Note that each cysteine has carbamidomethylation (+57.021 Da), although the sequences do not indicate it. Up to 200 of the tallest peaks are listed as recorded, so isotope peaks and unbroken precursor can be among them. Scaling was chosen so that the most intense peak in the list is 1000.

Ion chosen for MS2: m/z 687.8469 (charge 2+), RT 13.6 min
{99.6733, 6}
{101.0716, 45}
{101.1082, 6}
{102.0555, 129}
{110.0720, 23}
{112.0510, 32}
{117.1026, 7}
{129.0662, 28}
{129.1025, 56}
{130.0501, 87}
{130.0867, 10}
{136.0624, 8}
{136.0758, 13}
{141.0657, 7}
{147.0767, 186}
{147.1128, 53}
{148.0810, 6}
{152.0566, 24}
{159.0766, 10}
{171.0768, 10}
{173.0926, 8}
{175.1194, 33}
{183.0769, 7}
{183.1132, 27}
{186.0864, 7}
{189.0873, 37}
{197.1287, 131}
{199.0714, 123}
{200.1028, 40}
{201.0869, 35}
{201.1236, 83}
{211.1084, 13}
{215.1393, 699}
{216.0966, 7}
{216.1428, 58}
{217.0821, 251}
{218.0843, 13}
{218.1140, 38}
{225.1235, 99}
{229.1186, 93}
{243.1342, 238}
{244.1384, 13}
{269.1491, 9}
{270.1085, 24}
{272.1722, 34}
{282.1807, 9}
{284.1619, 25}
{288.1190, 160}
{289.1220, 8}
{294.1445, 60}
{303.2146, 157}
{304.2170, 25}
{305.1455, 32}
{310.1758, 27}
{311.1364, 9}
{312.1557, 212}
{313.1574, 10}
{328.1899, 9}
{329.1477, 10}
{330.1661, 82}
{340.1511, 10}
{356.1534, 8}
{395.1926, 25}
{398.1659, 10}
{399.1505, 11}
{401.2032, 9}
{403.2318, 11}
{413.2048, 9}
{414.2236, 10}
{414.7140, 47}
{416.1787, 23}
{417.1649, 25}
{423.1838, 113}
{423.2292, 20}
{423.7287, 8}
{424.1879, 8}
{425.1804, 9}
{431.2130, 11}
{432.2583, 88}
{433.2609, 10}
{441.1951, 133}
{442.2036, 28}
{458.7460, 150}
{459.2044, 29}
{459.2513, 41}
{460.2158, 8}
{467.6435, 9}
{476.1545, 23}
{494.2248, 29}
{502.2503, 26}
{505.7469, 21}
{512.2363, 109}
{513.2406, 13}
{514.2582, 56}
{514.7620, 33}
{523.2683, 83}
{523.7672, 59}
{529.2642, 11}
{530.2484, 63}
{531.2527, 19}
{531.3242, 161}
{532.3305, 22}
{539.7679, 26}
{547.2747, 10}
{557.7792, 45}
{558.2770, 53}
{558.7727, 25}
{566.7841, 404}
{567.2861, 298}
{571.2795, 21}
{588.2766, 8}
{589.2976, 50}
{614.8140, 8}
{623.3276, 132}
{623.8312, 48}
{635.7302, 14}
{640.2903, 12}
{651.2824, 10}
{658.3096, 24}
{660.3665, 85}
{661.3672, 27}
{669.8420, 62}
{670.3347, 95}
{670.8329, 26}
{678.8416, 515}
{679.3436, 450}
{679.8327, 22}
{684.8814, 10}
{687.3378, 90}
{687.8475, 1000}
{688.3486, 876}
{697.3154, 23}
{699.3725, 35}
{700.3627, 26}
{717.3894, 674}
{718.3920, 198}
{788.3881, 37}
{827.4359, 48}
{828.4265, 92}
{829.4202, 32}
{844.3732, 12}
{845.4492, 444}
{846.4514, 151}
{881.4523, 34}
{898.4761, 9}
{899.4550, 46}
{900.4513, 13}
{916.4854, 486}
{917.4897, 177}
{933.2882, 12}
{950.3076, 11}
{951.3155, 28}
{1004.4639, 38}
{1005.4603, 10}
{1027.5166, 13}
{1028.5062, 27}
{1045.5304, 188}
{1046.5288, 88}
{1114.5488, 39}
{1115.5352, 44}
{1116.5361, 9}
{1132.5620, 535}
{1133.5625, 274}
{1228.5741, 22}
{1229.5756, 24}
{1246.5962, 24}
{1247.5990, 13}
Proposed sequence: ELSEAQGEVERK (prob. 0.99)
Formula: C56H95N17O23
Bonds covered: 11 of 11
Protein's organism: Photorhabdus laumondii
Observed mass: 1373.679 Da
Stretches of unproven order: none
Fragment ions:
ion	m/z
Imm-Q	101.07
Imm-K	101.11
a_1+	102.06
y_1-H2O+	129.10
y_1-NH3+	130.09
y_1+	147.11
internal-EA-CO	173.09
internal-EA-H2O	183.08
internal-LS-H2O	183.11
internal-QG	186.09
internal-SE-CO	189.09
internal-SE-H2O	199.07
internal-AQ	200.10
internal-EA	201.09
internal-LS	201.12
internal-EV-H2O	211.11
a_2+	215.14
a_2+ isotope	216.14
internal-SE	217.08
internal-SE isotope	218.08
b_2-H2O+	225.12
internal-EV	229.12
b_2+	243.13
b_2+ isotope	244.14
internal-SEA-H2O	270.11
internal-SEA	288.12
internal-SEA isotope	289.12
y_2+	303.21
y_2+ isotope	304.22
internal-EAQ-H2O	311.14
b_3-H2O+	312.16
b_3-H2O+ isotope	313.16
internal-EAQ	329.15
b_3+	330.17
internal-LSEA	401.20
y_7-H2O++	414.22
y_7-NH3++	414.71
internal-SEAQ	416.18
y_7++	423.23
y_7++ isotope	423.73
a_4+	431.21
y_3+	432.26
y_3+ isotope	433.26
b_4-H2O+	441.20
b_4-H2O+ isotope	442.20
y_8++	458.75
b_4+	459.20
y_8++ isotope	459.25
b_4+ isotope	460.22
a_5+	502.25
b_5-H2O+	512.24
b_5-H2O+ isotope	513.24
y_9-H2O++	514.26
y_9-H2O++ isotope	514.76
y_9++	523.27
y_9++ isotope	523.77
b_5+	530.25
b_5+ isotope	531.25
y_4+	531.32
y_4+ isotope	532.33
y_10-H2O++	557.78
y_10-NH3++	558.28
y_10-NH3++ isotope	558.77
y_10++	566.78
y_10++ isotope	567.29
y_11++	623.33
y_11++ isotope	623.83
b_6-H2O+	640.29
b_6+	658.31
y_5+	660.37
y_5+ isotope	661.37
prec-H2O++	678.84
prec-H2O++ isotope	679.34
prec++	687.85
prec++ isotope	688.35
b_7-H2O+	697.32
y_6-H2O+	699.37
y_6-NH3+	700.36
y_6+	717.39
y_6+ isotope	718.39
y_7-H2O+	827.44
y_7-NH3+	828.43
y_7-NH3+ isotope	829.42
b_8+	844.37
y_7+	845.45
y_7+ isotope	846.45
y_8-H2O+	898.48
y_8-NH3+	899.46
y_8-NH3+ isotope	900.45
y_8+	916.49
y_8+ isotope	917.49
y_9-H2O+	1027.52
y_9-NH3+	1028.51
y_9+	1045.53
y_9+ isotope	1046.53
y_10-H2O+	1114.55
y_10-NH3+	1115.54
y_10-NH3+ isotope	1116.54
y_10+	1132.56
y_10+ isotope	1133.56
b_11+	1228.57
b_11+ isotope	1229.58

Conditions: The sample was taken from Photorhabdus laumondii. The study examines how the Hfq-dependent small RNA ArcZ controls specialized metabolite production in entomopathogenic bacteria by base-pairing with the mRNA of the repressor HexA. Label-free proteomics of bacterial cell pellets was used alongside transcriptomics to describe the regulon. Cleavage enzyme: trypsin. These spectra were measured on Q Exactive.